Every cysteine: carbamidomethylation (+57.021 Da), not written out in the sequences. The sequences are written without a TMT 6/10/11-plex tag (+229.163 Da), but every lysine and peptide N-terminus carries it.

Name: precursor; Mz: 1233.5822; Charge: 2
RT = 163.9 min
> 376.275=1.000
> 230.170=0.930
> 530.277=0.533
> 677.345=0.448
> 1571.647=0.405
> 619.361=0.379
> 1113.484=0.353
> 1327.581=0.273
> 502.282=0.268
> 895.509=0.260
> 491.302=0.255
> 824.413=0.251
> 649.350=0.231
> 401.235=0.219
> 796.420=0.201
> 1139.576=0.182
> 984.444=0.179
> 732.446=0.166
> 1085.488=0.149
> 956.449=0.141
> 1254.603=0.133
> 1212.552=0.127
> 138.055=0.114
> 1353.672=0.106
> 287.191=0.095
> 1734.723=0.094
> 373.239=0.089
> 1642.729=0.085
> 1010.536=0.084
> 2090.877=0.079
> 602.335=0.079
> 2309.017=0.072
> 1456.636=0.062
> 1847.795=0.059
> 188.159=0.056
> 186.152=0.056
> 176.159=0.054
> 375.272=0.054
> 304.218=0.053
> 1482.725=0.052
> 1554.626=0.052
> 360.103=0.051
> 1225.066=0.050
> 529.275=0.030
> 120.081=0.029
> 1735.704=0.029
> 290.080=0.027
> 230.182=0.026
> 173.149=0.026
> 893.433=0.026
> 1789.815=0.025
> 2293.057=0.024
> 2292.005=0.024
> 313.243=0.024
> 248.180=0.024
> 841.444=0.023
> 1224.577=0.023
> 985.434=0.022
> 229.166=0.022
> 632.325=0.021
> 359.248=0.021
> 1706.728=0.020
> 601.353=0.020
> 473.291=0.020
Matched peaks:
120.081: Imm-F
230.170: tag ion
287.191: b1
290.080: int. CE
359.248: y1-NH3
360.103: int. DED
373.239: a2
376.275: y1
401.235: b2
473.291: y2-H2O
491.302: y2
502.282: a3
530.277: b3
601.353: y3-H2O
602.335: y3-NH3
619.361: y3
649.350: a4
677.345: b4
732.446: y4
796.420: a5
824.413: b5
895.509: y5
956.449: a6
984.444: b6
1010.536: y6
1085.488: a7
1113.484: b7
1139.576: y7
1212.552: b8
1224.577: p-H2O++
1225.066: p-NH3++
1254.603: y8
1327.581: b9
1353.672: y9
1456.636: b10
1482.725: y10
1554.626: b11-NH3
1571.647: b11
1706.728: a12
1734.723: b12
1789.815: y12
1847.795: b13
2090.877: b15
Candidate: GNEFFCEVDEDYIQDK - very high
Modifications: only the fixed ones
Elemental formula: C103[13C]8H162N22[15N]2O37S
Mass error: +1.5 ppm
Backbone bonds with an ion: 15 of 15
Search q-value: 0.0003
From protein: Casein kinase II subunit beta (CSNK2B, P67870)
Organism: Homo sapiens
Neutral mass: 2465.150 Da
Order not shown by the fragments: none

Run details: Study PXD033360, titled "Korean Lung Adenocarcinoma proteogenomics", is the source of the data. Sample source (organism): Homo sapiens. Sample details: material: lung tissue; clinical group: never-smoker lung adenocarcinoma without EGFR or ALK alteration; extract: tryptic peptides, high-pH reversed-phase fraction, global proteome; fraction: 12. The enzyme used for digestion was trypsin. Acquisition: HCD on Q Exactive.